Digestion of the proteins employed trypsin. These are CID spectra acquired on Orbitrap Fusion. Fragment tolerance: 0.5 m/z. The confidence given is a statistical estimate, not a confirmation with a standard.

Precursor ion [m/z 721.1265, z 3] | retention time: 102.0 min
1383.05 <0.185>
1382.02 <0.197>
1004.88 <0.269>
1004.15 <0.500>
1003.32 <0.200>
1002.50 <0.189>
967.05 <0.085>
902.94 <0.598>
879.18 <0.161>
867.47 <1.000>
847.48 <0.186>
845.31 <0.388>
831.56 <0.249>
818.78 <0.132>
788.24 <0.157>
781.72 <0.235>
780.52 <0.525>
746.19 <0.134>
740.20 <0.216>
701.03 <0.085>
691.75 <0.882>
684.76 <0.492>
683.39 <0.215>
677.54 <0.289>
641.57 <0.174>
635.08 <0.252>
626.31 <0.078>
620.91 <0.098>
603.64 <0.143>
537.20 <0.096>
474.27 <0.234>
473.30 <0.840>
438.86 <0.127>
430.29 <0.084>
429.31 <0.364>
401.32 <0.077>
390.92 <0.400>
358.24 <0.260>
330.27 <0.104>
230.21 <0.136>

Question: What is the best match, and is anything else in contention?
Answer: (+229.16)-QAPPPRPVPVLPPIPK(+229.16)
Reliability: 99%

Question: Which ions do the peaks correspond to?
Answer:
330.27,a1
358.24,b1
390.92,y5++
401.32,a2
429.31,b2
430.29,b2 iso1
438.86,b6++
473.30,y2
474.27,y2 iso1
537.20,b8++ or y8-NH3++
635.08,b10++
683.39,y4
691.75,b11++
740.20,b12++
780.52,y5
818.78,y13++
845.31,b14++
867.47,y14++
902.94,y15++

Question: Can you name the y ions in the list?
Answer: y2, y4, y5, y13, y14 and y15.

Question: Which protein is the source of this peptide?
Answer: histidine kinase (PAPYR_5602, A0ABQ8UMS0), residues 222 to 237.

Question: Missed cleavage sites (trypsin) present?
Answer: The peptide contains none.